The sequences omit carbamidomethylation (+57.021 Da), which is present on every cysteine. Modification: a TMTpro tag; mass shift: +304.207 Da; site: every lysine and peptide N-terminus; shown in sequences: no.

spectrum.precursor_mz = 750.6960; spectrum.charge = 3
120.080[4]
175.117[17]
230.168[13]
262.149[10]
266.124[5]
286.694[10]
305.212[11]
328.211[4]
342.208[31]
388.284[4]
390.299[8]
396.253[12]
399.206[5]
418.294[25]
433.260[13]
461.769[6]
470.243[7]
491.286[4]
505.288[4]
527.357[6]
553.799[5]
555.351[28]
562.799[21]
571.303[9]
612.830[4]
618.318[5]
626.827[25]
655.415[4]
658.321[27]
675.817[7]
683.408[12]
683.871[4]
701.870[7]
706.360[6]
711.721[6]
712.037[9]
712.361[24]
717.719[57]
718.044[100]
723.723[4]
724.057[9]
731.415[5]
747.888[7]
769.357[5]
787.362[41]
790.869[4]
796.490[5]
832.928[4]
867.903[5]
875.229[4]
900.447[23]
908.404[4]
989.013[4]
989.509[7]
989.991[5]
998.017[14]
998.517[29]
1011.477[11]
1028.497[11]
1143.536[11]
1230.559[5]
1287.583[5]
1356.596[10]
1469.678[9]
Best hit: LHQLS[Phospho]GSDQLESTAHSR
Certainty: medium, 65%
Runners-up: LHQIS[Phospho]GSDQLESTAHSR, very low, 30%
The sequence fits with Ile and with Leu.
Observed mass: 2249.066 Da
Marked peaks, assuming the first: {"y1+": 175.117, "y2+": 262.149, "int. HQ": 266.124, "cleaved tag": 305.212, "b3++": 342.208, "a1+": 390.299, "y3+": 399.206, "b1+": 418.294, "b5-H3PO4++": 433.260, "b6-H3PO4++": 461.769, "y4+": 470.243, "b7-H3PO4++": 505.288, "a2+": 527.357, "b2+": 555.351, "b8-H3PO4++": 562.799, "b9-H3PO4++": 626.827, "a3+": 655.415, "y6+": 658.321, "b9++": 675.817, "b3+": 683.408, "b11-H3PO4++": 747.888, "y7-H2O+": 769.357, "y7+": 787.362, "b4+": 796.490, "y16-H3PO4++": 867.903, "y8+": 900.447, "y9-NH3+": 1011.477, "y9+": 1028.497, "y10+": 1143.536, "y11+": 1230.559, "y12+": 1287.583, "y13-H3PO4+": 1356.596, "y14-H3PO4+": 1469.678}

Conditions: Organisms in this study: Homo sapiens and Bos taurus. Tryptic digests labelled with TMTpro, quenched/treated with Tris, hydroxylamine or methylamine (or methanol, ammonium hydroxide for protein mix, 3 h); channels pooled and phosphopeptides enriched with magnetic Zr IMAC beads; LC-MS/MS on Orbitrap Ascend. Conditions of this sample: strain: Expi293; material: cell line tryptic peptides; treatment: pooled quench conditions; extract: phosphopeptide enriched (Zr IMAC); pooled channels: Tris, hydroxylamine, methylamine quench. Digested with trypsin. Peptides were fragmented with HCD and the spectra were recorded on Orbitrap Ascend.